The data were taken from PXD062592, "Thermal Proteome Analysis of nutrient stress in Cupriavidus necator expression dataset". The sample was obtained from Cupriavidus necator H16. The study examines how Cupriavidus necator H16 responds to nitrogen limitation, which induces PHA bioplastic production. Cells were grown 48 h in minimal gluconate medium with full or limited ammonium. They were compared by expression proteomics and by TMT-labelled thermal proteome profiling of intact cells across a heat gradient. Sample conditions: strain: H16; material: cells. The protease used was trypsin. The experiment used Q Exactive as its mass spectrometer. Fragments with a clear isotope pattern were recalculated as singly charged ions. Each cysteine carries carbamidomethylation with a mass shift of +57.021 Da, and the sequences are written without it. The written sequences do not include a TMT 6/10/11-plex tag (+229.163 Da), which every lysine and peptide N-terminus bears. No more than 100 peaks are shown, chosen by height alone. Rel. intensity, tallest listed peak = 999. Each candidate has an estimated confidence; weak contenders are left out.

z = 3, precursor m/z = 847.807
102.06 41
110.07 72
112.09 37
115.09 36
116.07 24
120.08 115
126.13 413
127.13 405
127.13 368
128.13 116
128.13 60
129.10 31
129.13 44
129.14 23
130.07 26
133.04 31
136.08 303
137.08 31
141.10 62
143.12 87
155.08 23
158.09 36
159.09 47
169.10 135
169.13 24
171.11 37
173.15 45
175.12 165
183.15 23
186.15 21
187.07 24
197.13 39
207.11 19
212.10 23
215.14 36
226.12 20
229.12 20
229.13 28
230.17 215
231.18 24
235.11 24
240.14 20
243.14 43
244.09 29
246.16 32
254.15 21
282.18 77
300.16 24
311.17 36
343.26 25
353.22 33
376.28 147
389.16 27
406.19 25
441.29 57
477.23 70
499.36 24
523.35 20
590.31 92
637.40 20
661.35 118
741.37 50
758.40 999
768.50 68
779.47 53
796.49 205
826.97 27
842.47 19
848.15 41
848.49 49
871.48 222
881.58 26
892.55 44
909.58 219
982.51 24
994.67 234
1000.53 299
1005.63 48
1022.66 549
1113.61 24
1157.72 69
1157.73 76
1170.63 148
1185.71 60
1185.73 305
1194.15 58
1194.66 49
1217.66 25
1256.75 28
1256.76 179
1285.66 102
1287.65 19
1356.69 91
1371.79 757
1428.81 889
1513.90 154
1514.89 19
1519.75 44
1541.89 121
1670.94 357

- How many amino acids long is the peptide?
  Residue count: 21.

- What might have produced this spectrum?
  IRPAELLYADGIELPALACAR (very high)

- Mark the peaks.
  175.12 = y1 | 246.16 = y2 | 406.19 = y3 | 477.23 = y4 | 590.31 = y5 | 661.35 = y6 | 758.40 = y7 | 871.48 = y8 | 1000.53 = y9 | 1113.61 = y10 | 1170.63 = y11 | 1285.66 = y12 | 1356.69 = y13 | 1519.75 = y14 | 343.26 = b1 | 499.36 = b2 | 796.49 = b5 | 909.58 = b6 | 1022.66 = b7 | 1185.71 = b8 | 1256.76 = b9 | 1371.79 = b10 | 1428.81 = b11 | 1541.89 = b12 | 1670.94 = b13 | 158.09 = y1-NH3 | 229.13 = y2-NH3 | 389.16 = y3-NH3 | 741.37 = y7-NH3 | 982.51 = y9-H2O | 779.47 = b5-NH3 | 892.55 = b6-NH3 | 1005.63 = b7-NH3 | 826.97 = b13-H2O++ | 768.50 = a5 | 881.58 = a6 | 994.67 = a7 | 1157.73 = a8 | 1513.90 = a12 | 141.10 = int. PA-CO | 143.12 = int. GI-CO | 169.10 = int. PA | 171.11 = int. GI | 187.07 = int. AD | 207.11 = int. YA-CO | 215.14 = int. EL-CO | 235.11 = int. YA | 243.14 = int. EL | 244.09 = int. ADG | 282.18 = int. LPA | 300.16 = int. GIE | 353.22 = int. PALA | 102.06 = Imm-E | 112.09 = Imm-R-NH3 | 133.04 = Imm-C(cam) | 136.08 = Imm-Y | 230.17 = cleaved tag | 126.13 = reporter ion | 127.13 = reporter ion | 127.13 = reporter ion | 128.13 = reporter ion | 128.13 = reporter ion | 129.13 = reporter ion | 129.14 = reporter ion | 137.08 = Imm-Y 13C | 231.18 = cleaved tag 13C | 1514.89 = a12 13C

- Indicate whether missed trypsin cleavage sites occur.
  Missed sites: 0.

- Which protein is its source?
  DNA mismatch repair protein MutS (mutS, Q0KCC0), residues 188 to 208.

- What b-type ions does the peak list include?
  b1, b2, b5, b6, b7, b8, b9, b10, b11, b12 and b13.